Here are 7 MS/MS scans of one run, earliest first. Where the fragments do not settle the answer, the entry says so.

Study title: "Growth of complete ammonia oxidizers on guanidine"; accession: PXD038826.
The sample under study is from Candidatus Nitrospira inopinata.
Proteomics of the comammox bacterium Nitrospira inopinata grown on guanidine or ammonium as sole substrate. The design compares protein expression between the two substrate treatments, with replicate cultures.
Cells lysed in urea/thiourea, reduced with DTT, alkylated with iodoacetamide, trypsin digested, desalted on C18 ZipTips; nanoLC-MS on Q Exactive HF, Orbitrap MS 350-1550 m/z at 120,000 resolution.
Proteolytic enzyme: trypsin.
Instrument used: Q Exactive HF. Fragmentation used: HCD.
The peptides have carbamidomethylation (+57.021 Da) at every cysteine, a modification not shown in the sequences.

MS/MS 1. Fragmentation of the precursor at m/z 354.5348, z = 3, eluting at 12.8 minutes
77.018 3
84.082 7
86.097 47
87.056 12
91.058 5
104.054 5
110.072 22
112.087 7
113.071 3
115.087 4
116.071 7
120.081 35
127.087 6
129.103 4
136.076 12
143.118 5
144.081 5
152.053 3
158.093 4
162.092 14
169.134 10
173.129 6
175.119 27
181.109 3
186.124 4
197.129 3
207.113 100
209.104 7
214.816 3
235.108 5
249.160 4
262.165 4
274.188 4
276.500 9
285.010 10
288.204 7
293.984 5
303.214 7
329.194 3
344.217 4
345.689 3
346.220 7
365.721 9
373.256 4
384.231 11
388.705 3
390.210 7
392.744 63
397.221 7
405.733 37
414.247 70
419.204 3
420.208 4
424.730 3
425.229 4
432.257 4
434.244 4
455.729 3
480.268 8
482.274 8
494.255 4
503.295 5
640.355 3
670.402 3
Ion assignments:
175.119  y1 +R
303.214  y2 +K
432.257  y3 +E
344.217  y5(2+) +VR
392.744  y6(2+) +P
262.165  y6(3+)
158.093  y1-17
414.247  y3-18
670.402  y5-17
384.231  y6-17(2+)
482.274  int. PVRE
84.082  K-17 immonium
112.087  R-17 immonium
120.081  F immonium
Candidate peptides:
* [Carbamyl]-SFPVREKR (uncertain, 60%)
* SFPVREK[Carbamyl]R (outside chance, 20%)
Too few site-determining ions to place the modification firmly.
Neutral mass: 1060.583 Da

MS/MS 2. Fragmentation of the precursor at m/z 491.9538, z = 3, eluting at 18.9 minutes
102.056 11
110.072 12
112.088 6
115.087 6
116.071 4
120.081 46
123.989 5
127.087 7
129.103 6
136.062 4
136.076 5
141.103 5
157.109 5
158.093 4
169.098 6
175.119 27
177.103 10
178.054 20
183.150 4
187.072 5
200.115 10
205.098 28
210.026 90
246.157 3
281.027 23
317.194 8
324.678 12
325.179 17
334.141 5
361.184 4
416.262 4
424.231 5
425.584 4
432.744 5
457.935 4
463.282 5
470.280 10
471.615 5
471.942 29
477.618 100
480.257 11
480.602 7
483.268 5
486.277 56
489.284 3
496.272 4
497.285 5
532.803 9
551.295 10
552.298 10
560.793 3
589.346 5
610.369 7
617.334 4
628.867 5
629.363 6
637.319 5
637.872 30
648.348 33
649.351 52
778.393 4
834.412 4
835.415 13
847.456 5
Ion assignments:
175.119  y1 +R
361.184  y3 +GE
432.744  y7(2+)
489.284  y8(2+) +L
532.803  y9(2+) +S
589.346  y10(2+) +L
637.872  y11(2+) +P
425.584  y11(3+)
200.115  b1 +[Carbamyl]-R
497.285  b4 +PLS
610.369  b5 +L
157.109  y1-18
158.093  y1-17
637.319  y5-17
847.456  y7-17
424.231  y7-17(2+)
628.867  y11-18(2+)
629.363  y11-17(2+)
480.257  b4-17
470.280  b8-18(2+)
486.277  precursor-17(3+)
102.056  E immonium
110.072  H immonium
112.088  R-17 immonium
Candidate peptides:
* [Carbamyl]-RPLSLPLHRGER (probable, 85%)
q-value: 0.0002
Protein match: Glycine dehydrogenase (decarboxylating) (gcvP, A0A0S4KNF6)
Location: 53-64
Neutral mass: 1472.840 Da

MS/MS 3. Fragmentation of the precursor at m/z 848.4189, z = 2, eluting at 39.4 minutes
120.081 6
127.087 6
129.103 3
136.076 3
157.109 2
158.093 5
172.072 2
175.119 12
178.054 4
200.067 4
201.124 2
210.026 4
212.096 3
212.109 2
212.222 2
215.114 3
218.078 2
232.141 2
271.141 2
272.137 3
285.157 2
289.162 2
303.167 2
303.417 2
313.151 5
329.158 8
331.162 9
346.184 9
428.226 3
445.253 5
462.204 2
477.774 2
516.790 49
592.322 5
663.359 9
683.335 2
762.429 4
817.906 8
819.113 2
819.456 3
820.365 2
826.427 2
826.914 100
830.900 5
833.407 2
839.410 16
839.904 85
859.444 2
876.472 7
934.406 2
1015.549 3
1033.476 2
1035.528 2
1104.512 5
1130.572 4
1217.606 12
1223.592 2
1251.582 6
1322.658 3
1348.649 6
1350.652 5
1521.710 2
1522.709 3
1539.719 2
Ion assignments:
175.119  y1 +R
232.141  y2 +G
289.162  y3 +G
346.184  y4 +G
445.253  y5 +V
592.322  y6 +F
663.359  y7 +A
762.429  y8 +V
876.472  y9 +N
516.790  y10(2+) +R
683.335  y13(2+) +MSD
218.078  b2 +[Carbamyl]-SS
331.162  b3 +L
462.204  b4 +M
820.365  b7 +SDR
934.406  b8 +N
1033.476  b9 +V
1104.512  b10 +A
1251.582  b11 +F
1350.652  b12 +V
1521.710  b15 +GGG
157.109  y1-18
158.093  y1-17
215.114  y2-17
272.137  y3-17
329.158  y4-17
428.226  y5-17
859.444  y9-17
1015.549  y10-17
1130.572  y11-17
1217.606  y12-17
1348.649  y13-17
200.067  b2-18
313.151  b3-18
303.167  a3
1223.592  a11
1322.658  a12
839.410  precursor-18(2+)
839.904  precursor-17(2+)
172.072  int. GGG
201.124  int. SL
271.141  int. VGGG
285.157  int. NVA
120.081  F immonium
1522.709  b15+i
Candidate peptides:
* [Carbamyl]-SSLMSDRNVAFVGGGR (probable, 90%)
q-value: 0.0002
Protein match: Pyrroline-5-carboxylate reductase (proC, A0A0S4KNC4)
Location: 2-17
Neutral mass: 1694.823 Da

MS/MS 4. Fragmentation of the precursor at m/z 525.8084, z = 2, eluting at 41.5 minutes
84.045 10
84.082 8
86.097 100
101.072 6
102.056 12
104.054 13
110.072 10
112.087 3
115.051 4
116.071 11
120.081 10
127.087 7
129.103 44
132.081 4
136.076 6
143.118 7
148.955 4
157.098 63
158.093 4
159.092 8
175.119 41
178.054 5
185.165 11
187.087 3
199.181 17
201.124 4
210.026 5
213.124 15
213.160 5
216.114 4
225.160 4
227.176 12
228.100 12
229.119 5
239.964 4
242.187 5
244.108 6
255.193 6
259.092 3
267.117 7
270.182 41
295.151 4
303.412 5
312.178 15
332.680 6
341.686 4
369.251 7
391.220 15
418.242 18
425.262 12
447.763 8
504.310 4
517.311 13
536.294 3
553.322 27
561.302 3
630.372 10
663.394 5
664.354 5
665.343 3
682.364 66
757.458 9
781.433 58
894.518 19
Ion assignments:
175.119  y1 +R
312.178  y2 +H
425.262  y3 +L
553.322  y4 +Q
682.364  y5 +E
341.686  y5(2+)
781.433  y6 +V
391.220  y6(2+)
894.518  y7 +L
447.763  y7(2+)
157.098  b1 +[Carbamyl]-L
270.182  b2 +L
369.251  b3 +V
158.093  y1-17
295.151  y2-17
536.294  y4-17
664.354  y5-18
665.343  y5-17
332.680  y5-18(2+)
129.103  a1
242.187  a2
185.165  int. LV-28
201.124  int. VE-28
213.160  int. LV
229.119  int. VE
84.045  E-18 immonium
86.097  L/I immonium
101.072  Q immonium
102.056  E immonium
110.072  H immonium
112.087  R-17 immonium
Candidate peptides:
* [Carbamyl]-LLVEQLHR (probable, 90%)
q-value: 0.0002
Protein match: dihydroneopterin aldolase (NITINOP_2001, A0A0S4KUJ3)
Location: 134-141
Neutral mass: 1049.602 Da

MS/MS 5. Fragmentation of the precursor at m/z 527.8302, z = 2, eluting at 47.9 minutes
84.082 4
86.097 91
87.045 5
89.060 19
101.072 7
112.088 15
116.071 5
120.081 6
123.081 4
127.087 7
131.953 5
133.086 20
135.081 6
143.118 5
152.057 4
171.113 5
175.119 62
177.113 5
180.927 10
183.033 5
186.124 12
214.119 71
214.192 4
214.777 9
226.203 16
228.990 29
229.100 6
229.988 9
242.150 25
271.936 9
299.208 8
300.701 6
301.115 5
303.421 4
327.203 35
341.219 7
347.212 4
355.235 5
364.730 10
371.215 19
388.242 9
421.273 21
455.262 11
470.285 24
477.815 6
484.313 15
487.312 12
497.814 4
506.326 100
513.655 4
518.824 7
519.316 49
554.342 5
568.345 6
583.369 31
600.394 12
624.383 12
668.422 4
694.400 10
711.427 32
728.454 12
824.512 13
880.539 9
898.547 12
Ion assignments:
175.119  y1 +R
388.242  y3 +GR
487.312  y4 +V
600.394  y5 +L
300.701  y5(2+)
728.454  y6 +Q
364.730  y6(2+)
421.273  y7(2+) +L
477.815  y8(2+) +L
214.119  b2 +[Carbamyl]-GL
327.203  b3 +L
455.262  b4 +Q
568.345  b5 +L
880.539  b8 +VGR
371.215  y3-17
470.285  y4-17
583.369  y5-17
711.427  y6-17
824.512  y7-17
186.124  a2
299.208  a3
518.824  precursor-18(2+)
519.316  precursor-17(2+)
242.150  int. LQ
341.219  int. QLV
355.235  int. LLQ
86.097  L/I immonium
101.072  Q immonium
112.088  R-17 immonium
Candidate peptides:
* [Carbamyl]-GLLQLVGRR (probable, 90%)
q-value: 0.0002
Protein match: Small ribosomal subunit protein uS15 (rpsO, A0A0S4KQX5)
Location: 55-63
Neutral mass: 1053.646 Da

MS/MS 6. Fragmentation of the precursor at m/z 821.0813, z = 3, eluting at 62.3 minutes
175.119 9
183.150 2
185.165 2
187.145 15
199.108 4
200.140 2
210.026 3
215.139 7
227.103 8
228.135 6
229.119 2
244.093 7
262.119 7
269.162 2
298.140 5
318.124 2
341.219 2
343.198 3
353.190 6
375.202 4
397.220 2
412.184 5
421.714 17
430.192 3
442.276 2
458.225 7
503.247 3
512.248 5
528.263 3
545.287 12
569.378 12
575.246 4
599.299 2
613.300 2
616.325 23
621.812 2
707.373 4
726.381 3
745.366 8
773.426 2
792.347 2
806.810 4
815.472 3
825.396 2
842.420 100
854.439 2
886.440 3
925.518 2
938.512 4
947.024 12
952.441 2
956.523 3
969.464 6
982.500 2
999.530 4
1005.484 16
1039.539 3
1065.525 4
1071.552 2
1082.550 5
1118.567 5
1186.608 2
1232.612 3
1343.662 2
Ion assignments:
175.119  y1 +R
545.287  y4 +PLC
616.325  y5 +A
745.366  y6 +E
842.420  y7 +P
421.714  y7(2+)
1005.484  y8 +Y
503.247  y8(2+)
1118.567  y9 +L
1232.612  y10 +N
215.139  b2 +TL
343.198  b3 +Q
458.225  b4 +D
726.381  b6 +PK[Carbamyl]
854.439  b7 +Q
969.464  b8 +D
1082.550  b9 +L
1343.662  b11 +FN
318.124  y2-17
528.263  y4-17
599.299  y5-17
825.396  y7-17
952.441  b8-17
1065.525  b9-17
187.145  a2
199.108  int. PE-28
200.140  int. NL-28
227.103  int. PE
228.135  int. NL
229.119  int. DL
244.093  int. QD
262.119  int. FN
269.162  int. PK[Carbamyl]
298.140  int. PEA
375.202  int. LFN
397.220  int. PK[Carbamyl]Q
512.248  int. QDPK[Carbamyl]
Candidate peptides:
* TLQDPK[Carbamyl]QDLFNLYPEAPLCR (probable, 90%)
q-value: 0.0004
Protein match: Ferredoxin (NITINOP_0224, A0A0S4KPH9)
Location: 107-126
Neutral mass: 2460.222 Da

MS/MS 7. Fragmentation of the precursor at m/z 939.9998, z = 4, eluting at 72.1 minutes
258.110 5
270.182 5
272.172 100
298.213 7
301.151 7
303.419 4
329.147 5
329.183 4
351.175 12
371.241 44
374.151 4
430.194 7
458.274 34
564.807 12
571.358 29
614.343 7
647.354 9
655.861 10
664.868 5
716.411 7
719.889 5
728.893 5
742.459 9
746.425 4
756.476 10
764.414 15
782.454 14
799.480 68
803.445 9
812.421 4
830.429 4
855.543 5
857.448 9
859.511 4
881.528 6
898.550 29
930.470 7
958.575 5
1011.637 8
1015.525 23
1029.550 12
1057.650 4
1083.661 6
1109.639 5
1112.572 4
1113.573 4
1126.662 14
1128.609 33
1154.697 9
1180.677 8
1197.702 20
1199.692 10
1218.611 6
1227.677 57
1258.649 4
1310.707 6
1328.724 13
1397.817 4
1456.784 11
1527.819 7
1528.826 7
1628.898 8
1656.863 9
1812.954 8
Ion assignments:
272.172  y2 +PR
371.241  y3 +V
458.274  y4 +S
571.358  y5 +L
742.459  y6 +K[Carbamyl]
799.480  y7 +G
898.550  y8 +V
1011.637  y9 +L
1126.662  y10 +D
1197.702  y11 +A
1397.817  y13 +SI
1628.898  y16 +GSS
298.213  b3 +VVV
716.411  b6 +FDR
803.445  b7 +S
1015.525  b9 +PD
1128.609  b10 +L
564.807  b10(2+)
1227.677  b11 +V
614.343  b11(2+)
1328.724  b12 +T
664.868  b12(2+)
1456.784  b13 +Q
728.893  b13(2+)
1527.819  b14 +A
764.414  b14(2+)
1656.863  b15 +E
857.448  b16(2+) +G
1812.954  b17 +V
782.454  y7-17
881.528  y8-17
1109.639  y10-17
1180.677  y11-17
1310.707  b12-18
655.861  b12-18(2+)
719.889  b13-18(2+)
258.110  int. AEG
270.182  int. LVG
301.151  int. TQA
329.147  int. QAE
329.183  int. VTQ
374.151  int. GVGC
430.194  int. TQAE
1528.826  b14+i
Candidate peptides:
* VVVFDRSPDLVTQAEGVGCVGSSSIADLVGK[Carbamyl]LSVPR (probable, 90%)
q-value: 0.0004
Protein match: Putative 6-phosphogluconate dehydrogenase YqeC (yqeC, A0A0S4KWT0)
Location: 26-61
Neutral mass: 3755.970 Da